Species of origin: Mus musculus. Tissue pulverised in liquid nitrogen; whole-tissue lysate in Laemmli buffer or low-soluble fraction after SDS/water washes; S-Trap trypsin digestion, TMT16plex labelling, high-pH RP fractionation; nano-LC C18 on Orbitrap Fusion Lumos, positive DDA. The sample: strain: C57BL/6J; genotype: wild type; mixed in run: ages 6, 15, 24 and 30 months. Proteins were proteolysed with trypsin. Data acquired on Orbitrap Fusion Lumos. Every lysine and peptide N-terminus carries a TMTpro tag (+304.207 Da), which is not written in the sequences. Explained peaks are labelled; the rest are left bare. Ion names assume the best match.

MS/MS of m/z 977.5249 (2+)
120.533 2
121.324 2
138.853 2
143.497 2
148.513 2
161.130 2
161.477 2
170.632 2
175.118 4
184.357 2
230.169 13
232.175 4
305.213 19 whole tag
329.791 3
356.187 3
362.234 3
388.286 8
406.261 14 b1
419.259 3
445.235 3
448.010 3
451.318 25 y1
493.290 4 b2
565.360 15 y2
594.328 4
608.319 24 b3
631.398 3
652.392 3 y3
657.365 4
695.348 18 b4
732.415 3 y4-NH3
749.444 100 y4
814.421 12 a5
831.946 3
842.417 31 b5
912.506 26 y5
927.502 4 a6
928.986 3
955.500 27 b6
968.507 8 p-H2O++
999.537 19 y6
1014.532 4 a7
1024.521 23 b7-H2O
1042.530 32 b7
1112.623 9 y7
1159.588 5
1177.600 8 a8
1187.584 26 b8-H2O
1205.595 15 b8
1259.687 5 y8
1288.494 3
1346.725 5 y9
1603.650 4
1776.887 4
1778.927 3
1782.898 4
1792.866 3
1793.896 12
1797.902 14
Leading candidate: TSDSFLSYPSNK
Certainty: 99%
Not ruled out: none
Formula: C75[13C]14H138N16[15N]4O28
Bond coverage: 11 of 11
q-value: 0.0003
Taxon: Mus musculus
Neutral mass: 1953.035 Da